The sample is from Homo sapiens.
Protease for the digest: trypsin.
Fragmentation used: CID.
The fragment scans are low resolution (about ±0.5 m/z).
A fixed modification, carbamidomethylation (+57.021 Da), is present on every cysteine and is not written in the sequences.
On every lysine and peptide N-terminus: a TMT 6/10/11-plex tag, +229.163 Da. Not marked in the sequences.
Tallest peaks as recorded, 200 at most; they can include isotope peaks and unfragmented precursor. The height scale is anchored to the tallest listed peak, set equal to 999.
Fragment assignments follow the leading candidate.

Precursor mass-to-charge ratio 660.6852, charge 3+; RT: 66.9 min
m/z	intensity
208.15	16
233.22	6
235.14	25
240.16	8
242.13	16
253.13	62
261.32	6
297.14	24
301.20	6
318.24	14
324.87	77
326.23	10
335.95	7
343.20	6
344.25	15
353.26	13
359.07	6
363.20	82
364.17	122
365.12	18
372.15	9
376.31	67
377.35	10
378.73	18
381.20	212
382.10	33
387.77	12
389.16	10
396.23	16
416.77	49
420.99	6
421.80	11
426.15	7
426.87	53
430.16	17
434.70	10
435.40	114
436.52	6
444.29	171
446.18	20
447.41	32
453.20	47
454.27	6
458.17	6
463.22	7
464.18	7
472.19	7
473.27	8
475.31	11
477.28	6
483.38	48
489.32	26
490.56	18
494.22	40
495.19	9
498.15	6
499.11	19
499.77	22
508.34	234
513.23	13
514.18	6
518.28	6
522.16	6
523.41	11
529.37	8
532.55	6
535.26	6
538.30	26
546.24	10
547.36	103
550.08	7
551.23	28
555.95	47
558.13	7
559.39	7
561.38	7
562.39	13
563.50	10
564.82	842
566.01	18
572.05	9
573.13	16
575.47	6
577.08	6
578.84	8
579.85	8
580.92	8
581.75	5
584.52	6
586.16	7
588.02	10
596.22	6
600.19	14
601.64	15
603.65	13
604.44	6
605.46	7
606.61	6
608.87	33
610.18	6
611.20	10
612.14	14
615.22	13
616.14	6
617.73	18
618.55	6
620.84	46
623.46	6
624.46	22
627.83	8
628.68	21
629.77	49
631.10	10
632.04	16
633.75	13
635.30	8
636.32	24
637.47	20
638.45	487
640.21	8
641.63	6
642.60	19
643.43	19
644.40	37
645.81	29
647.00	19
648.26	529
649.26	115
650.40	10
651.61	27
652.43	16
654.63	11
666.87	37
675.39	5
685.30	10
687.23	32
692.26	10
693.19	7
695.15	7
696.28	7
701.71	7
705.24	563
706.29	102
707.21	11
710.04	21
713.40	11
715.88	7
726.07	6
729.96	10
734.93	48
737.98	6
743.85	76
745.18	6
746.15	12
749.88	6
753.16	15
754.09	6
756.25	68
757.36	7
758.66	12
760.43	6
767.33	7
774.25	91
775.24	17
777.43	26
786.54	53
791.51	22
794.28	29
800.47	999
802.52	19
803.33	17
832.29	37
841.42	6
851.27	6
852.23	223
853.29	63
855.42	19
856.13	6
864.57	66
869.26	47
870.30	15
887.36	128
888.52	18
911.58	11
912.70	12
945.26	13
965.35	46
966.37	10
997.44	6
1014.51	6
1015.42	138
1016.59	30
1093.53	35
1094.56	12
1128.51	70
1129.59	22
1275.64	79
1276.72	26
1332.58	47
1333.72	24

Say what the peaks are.
253.13 [y(2)], 363.20 [y(3)-H2O], 381.20 [y(3)], 382.10 [y(3) 13C], 426.87 [y(8)(2+)], 444.29 [b(6)(2+)], 483.38 [y(9)(2+)], 494.22 [y(4)], 495.19 [y(4) 13C], 508.34 [b(7)(2+)], 547.36 [y(10)(2+)], 551.23 [y(5)], 564.82 [b(8)(2+)], 638.45 [b(9)(2+)], 648.26 [y(6)], 649.26 [y(6) 13C], 666.87 [b(10)(2+)], 705.24 [y(7)], 706.29 [y(7) 13C], 743.85 [b(12)(2+)], 756.25 [b(5)-H2O], 757.36 [b(5)-H2O 13C], 774.25 [b(5)], 775.24 [b(5) 13C], 800.47 [b(13)(2+)], 852.23 [y(8)], 853.29 [y(8) 13C], 864.57 [b(14)(2+)], 887.36 [b(6)], 888.52 [b(6) 13C], 965.35 [y(9)], 966.37 [y(9) 13C], 1015.42 [b(7)], 1016.59 [b(7) 13C], 1093.53 [y(10)], 1094.56 [y(10) 13C], 1128.51 [b(8)], 1129.59 [b(8) 13C], 1275.64 [b(9)], 1276.72 [b(9) 13C], 1332.58 [b(10)], 1333.72 [b(10) 13C]

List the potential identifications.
{"LDDNSIQLFGPGIQPH": "99%"}

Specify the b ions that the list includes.
b5, b6, b7, b8, b9, b10, b12, b13 and b14.

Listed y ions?
y2, y3, y4, y5, y6, y7, y8, y9 and y10.

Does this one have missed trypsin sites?
None.

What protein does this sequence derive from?
Afadin (AFDN, P55196), residues 433 to 448.